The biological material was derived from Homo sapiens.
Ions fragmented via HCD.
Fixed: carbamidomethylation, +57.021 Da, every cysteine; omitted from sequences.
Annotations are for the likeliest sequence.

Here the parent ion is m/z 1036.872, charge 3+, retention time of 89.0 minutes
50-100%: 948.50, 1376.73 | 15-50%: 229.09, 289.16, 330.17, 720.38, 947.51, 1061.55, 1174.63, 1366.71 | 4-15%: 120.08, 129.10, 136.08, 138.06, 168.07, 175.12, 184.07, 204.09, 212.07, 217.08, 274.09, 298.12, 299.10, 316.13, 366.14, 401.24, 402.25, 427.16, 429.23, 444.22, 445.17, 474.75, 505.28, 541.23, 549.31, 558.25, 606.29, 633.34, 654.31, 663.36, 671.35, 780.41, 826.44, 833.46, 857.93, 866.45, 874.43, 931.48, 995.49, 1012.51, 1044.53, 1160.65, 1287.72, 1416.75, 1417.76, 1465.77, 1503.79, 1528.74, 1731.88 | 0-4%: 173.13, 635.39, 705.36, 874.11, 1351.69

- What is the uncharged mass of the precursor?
  3107.594 Da [(m/z − 1.00728) × 3].

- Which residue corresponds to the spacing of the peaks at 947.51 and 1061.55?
  A difference of 114.04 is observed; it matches asparagine (N), residue mass 114.04.

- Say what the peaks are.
  120.08: immonium F | 175.12: y1 | 289.16: y2 | 298.12: NNS-H2O internal | 316.13: NNS internal | 330.17: TDL internal | 402.25: y3 | 444.22: KNNS internal | 445.17: NNSE internal | 549.31: y4 | 663.36: y5 | 720.38: y6 | 833.46: y7 | 857.93: y15-NH3^2 | 866.45: y15^2 | 947.51: y8 | 1044.53: y9-NH3 | 1061.55: y9 | 1174.63: y10 | 1287.72: y11 | 1416.75: y12 | 1417.76: y12 M+1 | 1503.79: y13 | 1731.88: y15

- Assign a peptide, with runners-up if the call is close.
  DSAFSWTDLLLKNNSELLNNLGNFINR (prob. 0.90)

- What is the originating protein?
  Methionine--tRNA ligase, cytoplasmic (MARS1, P56192), residues 630 to 656.